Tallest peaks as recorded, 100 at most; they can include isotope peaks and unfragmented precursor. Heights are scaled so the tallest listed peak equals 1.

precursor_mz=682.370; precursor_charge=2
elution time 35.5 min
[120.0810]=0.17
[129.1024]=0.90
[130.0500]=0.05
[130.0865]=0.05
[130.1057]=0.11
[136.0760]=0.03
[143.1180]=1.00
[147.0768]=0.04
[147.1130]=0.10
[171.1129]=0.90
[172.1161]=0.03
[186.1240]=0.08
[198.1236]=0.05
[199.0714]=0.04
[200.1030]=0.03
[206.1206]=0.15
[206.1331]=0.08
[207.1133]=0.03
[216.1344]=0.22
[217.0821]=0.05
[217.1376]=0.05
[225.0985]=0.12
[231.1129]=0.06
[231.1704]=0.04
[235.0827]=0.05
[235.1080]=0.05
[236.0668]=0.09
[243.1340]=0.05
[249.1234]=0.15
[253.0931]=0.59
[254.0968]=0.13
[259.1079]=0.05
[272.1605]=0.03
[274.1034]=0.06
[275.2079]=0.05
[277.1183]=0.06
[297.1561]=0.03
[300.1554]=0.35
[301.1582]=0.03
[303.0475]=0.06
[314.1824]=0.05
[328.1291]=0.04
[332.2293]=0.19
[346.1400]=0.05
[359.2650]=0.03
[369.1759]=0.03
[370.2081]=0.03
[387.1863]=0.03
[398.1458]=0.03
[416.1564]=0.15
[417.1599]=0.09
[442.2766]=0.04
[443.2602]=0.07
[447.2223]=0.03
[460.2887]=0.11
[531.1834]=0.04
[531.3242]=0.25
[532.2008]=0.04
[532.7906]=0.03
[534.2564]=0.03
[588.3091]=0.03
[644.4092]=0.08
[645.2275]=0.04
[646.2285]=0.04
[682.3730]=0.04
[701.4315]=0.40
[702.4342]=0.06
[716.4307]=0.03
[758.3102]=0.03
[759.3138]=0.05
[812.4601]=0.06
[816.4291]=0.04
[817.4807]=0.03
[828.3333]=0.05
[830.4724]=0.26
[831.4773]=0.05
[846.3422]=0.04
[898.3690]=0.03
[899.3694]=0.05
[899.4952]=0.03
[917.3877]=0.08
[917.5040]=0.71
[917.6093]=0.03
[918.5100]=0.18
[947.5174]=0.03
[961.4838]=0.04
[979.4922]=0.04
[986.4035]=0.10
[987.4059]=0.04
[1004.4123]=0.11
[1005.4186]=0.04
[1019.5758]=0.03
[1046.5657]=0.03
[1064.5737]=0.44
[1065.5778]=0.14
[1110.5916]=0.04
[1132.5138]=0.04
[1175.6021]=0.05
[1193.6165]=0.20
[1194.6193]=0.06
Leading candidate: GLEFSEGLAQGKK (high, 99%)
Modifications: none; Calculated monoisotopic mass: 1362.7143 Da; Explained intensity: 70%; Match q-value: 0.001; Species: Homo sapiens; Neutral mass: 1362.725 Da; Residues the ladder does not order: G1-L2
Marked peaks: 147.1130: y1 | 275.2079: y2 | 332.2293: y3 | 460.2887: y4 | 531.3242: y5 | 644.4092: y6 | 701.4315: y7 | 830.4724: y8 | 917.5040: y9 | 1064.5737: y10 | 532.7906: y10^2 | 1193.6165: y11 | 171.1129: b2 | 300.1554: b3 | 447.2223: b4 | 534.2564: b5 | 129.1024: y1-18 | 130.0865: y1-17 | 442.2766: y4-18 | 443.2602: y4-17 | 812.4601: y8-18 | 899.4952: y9-18 | 1046.5657: y10-18 | 1175.6021: y11-18 | 588.3091: y11-18^2 | 143.1180: a2 | 272.1605: a3 | 186.1240: internal GK | 199.0714: internal SE-18 | 200.1030: internal AQ | 207.1133: internal FS-28 | 217.0821: internal SE | 235.1080: internal FS | 243.1340: internal LE | 249.1234: internal EF-28 | 259.1079: internal EF-18 | 274.1034: internal SEG | 277.1183: internal EF | 314.1824: internal QGK | 370.2081: internal GLAQ | 387.1863: internal SEGL | 120.0810: immonium F | 130.1057: y1-18+i | 172.1161: b2+i | 301.1582: b3+i | 702.4342: y7+i | 831.4773: y8+i | 918.5100: y9+i | 1065.5778: y10+i | 1194.6193: y11+i

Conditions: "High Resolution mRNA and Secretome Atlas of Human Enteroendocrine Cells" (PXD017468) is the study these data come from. Species of origin: Homo sapiens. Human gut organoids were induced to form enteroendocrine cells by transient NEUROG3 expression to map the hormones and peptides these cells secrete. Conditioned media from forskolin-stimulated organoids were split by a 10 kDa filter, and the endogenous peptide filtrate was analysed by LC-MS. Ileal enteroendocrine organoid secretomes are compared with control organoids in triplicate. Recorded for this sample: material: organoid conditioned medium; treatment: forskolin; dose: 10 µM; time: 24 h secretion after 5 days differentiation; extract: 10 kDa filtrate, endogenous peptides. For digestion, trypsin was used. Acquisition details: instrument Q Exactive HF, fragmentation HCD.